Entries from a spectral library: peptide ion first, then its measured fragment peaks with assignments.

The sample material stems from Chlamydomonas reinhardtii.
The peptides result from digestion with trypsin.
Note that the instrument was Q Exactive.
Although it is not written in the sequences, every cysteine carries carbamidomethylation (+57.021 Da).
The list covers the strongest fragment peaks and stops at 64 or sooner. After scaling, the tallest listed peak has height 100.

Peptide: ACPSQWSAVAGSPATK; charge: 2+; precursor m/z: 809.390
296.1450 4
374.1300 6
402.2440 5
415.2230 4
416.2590 4
436.2080 6
460.2100 5
462.1970 4
472.2420 10
473.2520 7
499.2270 4
511.2220 4
527.2020 4 b(5)-NH3+
530.2240 8
535.2290 5
544.2090 5 b(5)+
560.3100 8 y(6)+
571.3240 8
586.2520 4
588.1930 5
620.2420 5
631.3410 20 y(7)+
632.3850 5
644.3020 6
656.3140 4
657.3060 6
664.3020 4
694.3610 33
695.8160 4
702.3030 6 a(6)+
702.3370 5
727.4080 4
730.3020 10 b(6)+
730.4160 4 y(8)+
731.3050 11
741.7700 6
755.8100 5
760.3270 11
773.8510 8
775.3440 4
779.3510 6
801.4480 13 y(9)+
801.5010 5
803.0160 8
859.3040 5
859.3770 5
879.3690 5
881.4470 4
888.4760 22 y(10)+
971.4550 6
1024.4020 4
1074.5620 11 y(11)+
1117.5800 5
1131.4919 5
1185.5020 5 b(12)-NH3+
1202.6190 5 y(12)+
1237.5190 6
1289.6630 4 y(13)+
1291.6700 5
1307.6310 5
1371.6080 5
1386.7010 100 y(14)+
1600.7650 18
1618.7810 18
ID confidence: firm, 99%

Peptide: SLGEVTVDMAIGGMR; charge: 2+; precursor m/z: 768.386
162.8340 4
224.6530 38
272.1720 54
273.8450 4
338.1040 39
365.2220 42
439.2110 28
533.2930 41 y(5)+
541.2760 37
544.3270 26
546.3040 54
558.2100 31
587.3000 50 b(6)+
587.3310 4
599.2880 43
605.3290 44
607.2470 35
616.3640 32
629.3020 9
671.6150 68
684.8460 50
706.6270 46
711.0190 76
735.3630 50 y(7)+
738.1010 5
760.3730 61
762.7010 22
789.3930 42
796.3450 34
807.4780 44
822.4660 26
850.3670 35
850.3960 100 y(8)+
890.5180 28
892.4800 37
913.4830 20
920.4370 27
935.3700 35
958.4960 32
968.4520 46
980.0010 46
993.5120 21
1003.4740 36 b(10)+
1006.4480 35
1050.4980 39 y(10)+
1050.5300 34
1109.3710 21
1109.5551 25
1113.5010 40
1128.3440 4
1149.5840 55 y(11)+
1188.5930 31
1308.8210 4
1335.6270 58 y(13)+
ID confidence: firm, 99%